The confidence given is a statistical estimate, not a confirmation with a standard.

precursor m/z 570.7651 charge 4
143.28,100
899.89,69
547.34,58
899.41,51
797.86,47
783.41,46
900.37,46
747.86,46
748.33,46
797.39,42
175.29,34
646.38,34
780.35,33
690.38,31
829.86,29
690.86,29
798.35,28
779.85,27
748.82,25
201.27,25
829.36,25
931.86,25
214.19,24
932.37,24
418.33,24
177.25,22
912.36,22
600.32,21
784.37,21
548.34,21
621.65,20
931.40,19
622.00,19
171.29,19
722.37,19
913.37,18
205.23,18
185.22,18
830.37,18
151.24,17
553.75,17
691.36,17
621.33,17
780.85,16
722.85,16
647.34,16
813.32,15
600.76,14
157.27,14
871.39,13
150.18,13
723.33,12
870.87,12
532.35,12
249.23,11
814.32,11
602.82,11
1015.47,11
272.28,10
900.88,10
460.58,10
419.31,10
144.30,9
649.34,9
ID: GITM(ox)GFVDLM(ox)REDHVEQDR (0.99)
Modifications: oxidation on M4 and oxidation on M10
Precursor mass error: +0.1 ppm
Cleavages seen: 8 of 18
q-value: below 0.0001
Observed mass: 2279.031 Da
Order not fixed by the main ion series: G1-I2, M4-V7, D8-D13, Q17-D18
Annotation:
| m/z | ion |
|---|---|
| 175.29 | y1 +R |
| 418.33 | y3 +QD |
| 547.34 | y4 +E |
| 646.38 | y5 +V |
| 783.41 | y6 +H |
| 779.85 | y12++ |
| 171.29 | b2 +GI |
| 272.28 | b3 +T |
| 143.28 | a2 |
| 621.65 | y15+++ or b16+++ |
| 722.37 | b7 or y11++ |
| 931.86 | b16++ or y15++ |
| 548.34 | y4 isotope |
| 647.34 | y5 isotope |
| 784.37 | y6 isotope |

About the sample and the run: In terms of species, the sample is from Trichodesmium erythraeum IMS101. Conditions of this sample: strain: IMS101. Digestion of the proteins employed trypsin. The measurements were made on Orbitrap Fusion. MS2 resolution: low (0.5 m/z tolerance).